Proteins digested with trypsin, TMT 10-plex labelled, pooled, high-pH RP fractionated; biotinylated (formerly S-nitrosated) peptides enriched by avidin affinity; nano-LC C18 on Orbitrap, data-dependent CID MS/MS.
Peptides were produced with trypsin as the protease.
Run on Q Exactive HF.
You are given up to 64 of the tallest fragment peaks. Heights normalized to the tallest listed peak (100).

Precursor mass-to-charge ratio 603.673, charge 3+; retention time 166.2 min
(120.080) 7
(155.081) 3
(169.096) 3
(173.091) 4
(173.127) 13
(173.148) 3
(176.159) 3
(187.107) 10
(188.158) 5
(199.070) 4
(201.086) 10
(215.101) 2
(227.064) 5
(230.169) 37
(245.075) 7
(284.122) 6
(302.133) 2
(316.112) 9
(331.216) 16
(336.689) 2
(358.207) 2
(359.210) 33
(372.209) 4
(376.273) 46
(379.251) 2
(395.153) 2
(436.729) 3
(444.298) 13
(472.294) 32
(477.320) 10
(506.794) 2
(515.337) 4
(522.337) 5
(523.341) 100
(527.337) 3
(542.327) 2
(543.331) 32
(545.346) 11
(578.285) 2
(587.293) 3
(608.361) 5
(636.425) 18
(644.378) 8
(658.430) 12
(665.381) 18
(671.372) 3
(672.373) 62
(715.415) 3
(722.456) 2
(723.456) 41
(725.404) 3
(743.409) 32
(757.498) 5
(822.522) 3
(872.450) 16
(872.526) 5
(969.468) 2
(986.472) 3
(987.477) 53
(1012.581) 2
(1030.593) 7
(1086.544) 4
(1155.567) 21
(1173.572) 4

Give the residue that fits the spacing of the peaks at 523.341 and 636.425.
The gap is 113.084, which matches leucine or isoleucine (L/I), residue mass 113.084.

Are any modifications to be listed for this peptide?
Yes. Mods: a TMT 6/10/11-plex tag on the N-terminus and a TMT 6/10/11-plex tag on K12.

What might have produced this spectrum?
[TMT6plex]-ELAEAEDVSIFK[TMT6plex] (high, 99%)

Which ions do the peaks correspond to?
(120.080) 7 imm F
(155.081) 3 ?
(169.096) 3 int(VS-H2O)
(173.091) 4 int(AE-CO)
(173.127) 13 ?
(173.148) 3 ?
(176.159) 3 ?
(187.107) 10 int(VS)
(188.158) 5 ?
(199.070) 4 ?
(201.086) 10 int(AE)
(215.101) 2 int(DV)
(227.064) 5 int(ED-H2O)
(230.169) 37 tag ion
(245.075) 7 int(ED)
(284.122) 6 int(DVS-H2O)
(302.133) 2 int(DVS)
(316.112) 9 int(AED)
(331.216) 16 a1
(336.689) 2 ?
(358.207) 2 ?
(359.210) 33 b1
(372.209) 4 ?
(376.273) 46 y1
(379.251) 2 ?
(395.153) 2 ?
(436.729) 3 ?
(444.298) 13 a2
(472.294) 32 b2
(477.320) 10 ?
(506.794) 2 ?
(515.337) 4 a3
(522.337) 5 ?
(523.341) 100 y2
(527.337) 3 ?
(542.327) 2 ?
(543.331) 32 b3
(545.346) 11 ?
(578.285) 2 ?
(587.293) 3 ?
(608.361) 5 ?
(636.425) 18 y3
(644.378) 8 a4
(658.430) 12 ?
(665.381) 18 ?
(671.372) 3 ?
(672.373) 62 b4
(715.415) 3 a5
(722.456) 2 ?
(723.456) 41 y4
(725.404) 3 b5-H2O
(743.409) 32 b5
(757.498) 5 ?
(822.522) 3 y5
(872.450) 16 b6
(872.526) 5 ?
(969.468) 2 b7-H2O
(986.472) 3 ?
(987.477) 53 b7
(1012.581) 2 ?
(1030.593) 7 ?
(1086.544) 4 b8
(1155.567) 21 b9-H2O
(1173.572) 4 b9
Likely interfering peptide: [TMT6plex]-TLTIVDTGIGMTK[TMT6plex] (3+), giving 477.320 = y2, 545.346 = b3, 608.361 = y3, 658.430 = b4, 665.381 = y4, 757.498 = b5, 872.526 = b6, 1030.593 = b8